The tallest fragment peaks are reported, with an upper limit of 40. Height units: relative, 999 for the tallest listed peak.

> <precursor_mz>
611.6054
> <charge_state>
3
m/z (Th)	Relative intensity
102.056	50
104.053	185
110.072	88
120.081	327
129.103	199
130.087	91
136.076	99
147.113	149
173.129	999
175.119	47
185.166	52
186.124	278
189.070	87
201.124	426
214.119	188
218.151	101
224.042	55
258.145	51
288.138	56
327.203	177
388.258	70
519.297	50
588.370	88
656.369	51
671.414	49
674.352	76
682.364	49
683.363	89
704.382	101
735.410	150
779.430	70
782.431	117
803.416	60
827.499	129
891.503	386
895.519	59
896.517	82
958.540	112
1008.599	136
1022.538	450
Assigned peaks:
- immonium E, 102.056
- immonium M, 104.053
- immonium F, 120.081
- y1-H2O, 129.103
- y1-NH3, 130.087
- immonium Y, 136.076
- y1, 147.113
- y2-NH3, 258.145
- y6, 674.352
Best hit: QM[Oxidation]SYDEFLENADVQK, weak

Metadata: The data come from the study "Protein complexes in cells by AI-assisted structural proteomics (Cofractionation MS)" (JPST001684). Species sampled: Bacillus subtilis subsp. subtilis str. 168. Recorded for this sample: strain: 168. Protein digestion was performed with trypsin. Mass spectrometer used: Q Exactive.